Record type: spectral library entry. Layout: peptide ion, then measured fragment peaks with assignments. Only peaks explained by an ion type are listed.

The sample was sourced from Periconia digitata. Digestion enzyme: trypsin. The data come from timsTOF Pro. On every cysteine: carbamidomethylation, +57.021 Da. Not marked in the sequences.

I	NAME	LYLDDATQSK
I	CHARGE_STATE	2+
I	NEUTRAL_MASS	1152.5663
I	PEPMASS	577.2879
277.150 (2%) (b2)
520.749 (4%) (y9^2+)
534.279 (7%) (y5)
620.286 (2%) (b5)
631.301 (1%) (y6-18)
649.309 (12%) (y6)
764.334 (43%) (y7)
859.393 (5%) (y8-18)
877.422 (100%) (y8)
1040.475 (16%) (y9)
END
Posterior probability: 0.99